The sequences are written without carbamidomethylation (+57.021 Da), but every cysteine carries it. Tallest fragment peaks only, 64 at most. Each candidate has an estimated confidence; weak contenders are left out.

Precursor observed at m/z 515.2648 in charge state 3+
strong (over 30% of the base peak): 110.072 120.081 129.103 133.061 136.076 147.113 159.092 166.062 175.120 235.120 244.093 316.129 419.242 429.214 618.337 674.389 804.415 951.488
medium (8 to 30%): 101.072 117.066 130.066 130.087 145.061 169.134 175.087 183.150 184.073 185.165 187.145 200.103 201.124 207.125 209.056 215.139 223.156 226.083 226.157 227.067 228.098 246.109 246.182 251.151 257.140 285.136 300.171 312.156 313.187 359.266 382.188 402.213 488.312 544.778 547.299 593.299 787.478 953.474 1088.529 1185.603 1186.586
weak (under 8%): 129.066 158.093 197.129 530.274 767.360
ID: SGTIPHFWAQPFR [firm]
PTMs: none | Chemical formula: C74H102N20O17 | Theoretical neutral mass: 1542.7732 Da | Precursor error: -0.4 ppm | Explained intensity: 41% | Bonds covered: 10 of 12 | Protein match: NADH-ubiquinone oxidoreductase 9.5 kDa subunit (nuo9.5, P42117) | Position in protein: 2-14 | Precursor neutral mass: 1542.773 Da | Order not fixed by the main ion series: S1-G2, P11-F12
Identified fragments:
y(1)	175.120
y(3)	419.242
y(4)	547.299
y(5)	618.337
y(6)	804.415
y(7)	951.488
y(8)	1088.529
y(8)(2+)	544.778
y(9)	1185.603
b(2)	145.061
b(3)	246.109
b(6)	593.299
y(1)-NH3	158.093
y(3)-NH3	402.213
y(4)-NH3	530.274
b(3)-H2O	228.098
a(2)	117.066
internal-PHF	382.188
internal-PHFWAQ	767.360
immonium Q	101.072
immonium H	110.072
immonium F	120.081
immonium W	159.092

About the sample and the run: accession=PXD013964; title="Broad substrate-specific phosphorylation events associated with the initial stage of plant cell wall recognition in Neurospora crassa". The sample was sourced from Neurospora crassa. Conditions of this sample: strain: FGSC 2489; genotype: wild type; medium: Vogel's salts, pre-grown on 2% sucrose; treatment: cellobiose; dose: 0.5%; time: 2 minute. The enzyme used for digestion was trypsin. Instrument for these spectra: Q Exactive.